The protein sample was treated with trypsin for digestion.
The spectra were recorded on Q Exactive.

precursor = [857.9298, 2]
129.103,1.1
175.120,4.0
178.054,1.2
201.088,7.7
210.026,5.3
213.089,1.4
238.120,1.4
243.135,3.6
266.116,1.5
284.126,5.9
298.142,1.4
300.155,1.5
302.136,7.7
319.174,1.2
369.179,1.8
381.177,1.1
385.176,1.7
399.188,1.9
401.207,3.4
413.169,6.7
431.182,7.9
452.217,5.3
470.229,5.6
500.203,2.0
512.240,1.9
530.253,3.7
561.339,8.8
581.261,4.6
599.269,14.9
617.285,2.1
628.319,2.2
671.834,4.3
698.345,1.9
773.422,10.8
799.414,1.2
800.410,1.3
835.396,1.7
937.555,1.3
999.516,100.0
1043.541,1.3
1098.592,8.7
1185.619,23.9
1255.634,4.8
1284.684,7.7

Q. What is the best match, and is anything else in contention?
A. ETAEVSVPEPDSTVVR, 0.99

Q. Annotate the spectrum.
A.
- y1, 175.120
- AE internal, 201.088
- b2-H2O, 213.089
- b3-H2O, 284.126
- AEV internal, 300.155
- b3, 302.136
- TAEV internal, 401.207
- b4-H2O, 413.169
- b4, 431.182
- b5-H2O, 512.240
- b5, 530.253
- y5, 561.339
- b6-H2O, 599.269
- b6, 617.285
- b7-H2O, 698.345
- y7, 773.422
- y9, 999.516
- y10, 1098.592
- y11, 1185.619
- y12, 1284.684

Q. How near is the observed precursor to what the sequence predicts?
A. The deviation from the calculated m/z of 857.9283 is +1.7 ppm.

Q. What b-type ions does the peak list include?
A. b3, b4, b5 and b6.

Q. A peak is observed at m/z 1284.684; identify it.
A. The signal at m/z 1284.684 corresponds to y12, namely the last 12 residues (VSVPEPDSTVVR), charge 1+.